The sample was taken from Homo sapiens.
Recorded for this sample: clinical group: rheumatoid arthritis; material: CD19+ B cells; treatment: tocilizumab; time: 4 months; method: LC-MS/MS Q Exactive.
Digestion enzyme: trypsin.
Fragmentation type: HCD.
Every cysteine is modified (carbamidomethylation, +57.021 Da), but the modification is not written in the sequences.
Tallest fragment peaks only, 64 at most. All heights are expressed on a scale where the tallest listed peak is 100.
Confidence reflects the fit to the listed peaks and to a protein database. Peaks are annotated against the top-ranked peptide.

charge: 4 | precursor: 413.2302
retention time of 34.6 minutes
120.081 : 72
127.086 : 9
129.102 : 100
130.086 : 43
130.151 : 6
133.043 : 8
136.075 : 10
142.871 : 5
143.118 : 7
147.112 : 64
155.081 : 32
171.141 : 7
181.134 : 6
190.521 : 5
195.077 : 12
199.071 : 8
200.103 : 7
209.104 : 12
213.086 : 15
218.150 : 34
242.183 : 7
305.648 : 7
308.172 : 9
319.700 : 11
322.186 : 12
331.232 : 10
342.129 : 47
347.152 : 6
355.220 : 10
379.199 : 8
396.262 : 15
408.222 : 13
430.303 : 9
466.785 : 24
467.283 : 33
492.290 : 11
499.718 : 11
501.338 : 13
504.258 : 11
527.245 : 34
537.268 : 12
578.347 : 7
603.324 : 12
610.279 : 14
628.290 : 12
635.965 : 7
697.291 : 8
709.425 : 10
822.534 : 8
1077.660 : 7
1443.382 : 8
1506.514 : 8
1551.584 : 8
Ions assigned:
y1 +K	147.11
y2 +A	218.15
y3 +L	331.23
y4 +V	430.30
y5 +A	501.34
y6++ +H	319.70
y7 +A	709.43
y7++	355.22
b5	527.25
b6 +T	628.29
y1-H2O	129.10
y1-NH3	130.09
y9-NH3++	467.28
b6-H2O	610.28
b6-H2O++	305.65
int(HAV)	308.17
int(LAH)	322.19
int(PED)	342.13
Call: KGPEDTAQLAHAVLAK with an M+1 precursor
Match confidence: good
Formula: C72H121N21O23
Calculated monoisotopic mass: 1647.8944 Da
Explained intensity: 53%
Cleavages seen: 9 of 15
From protein: Syntaxin-binding protein 2 (STXBP2, Q15833)
Taxon: Homo sapiens
Order not fixed by the main ion series: K1-D5, A7-L9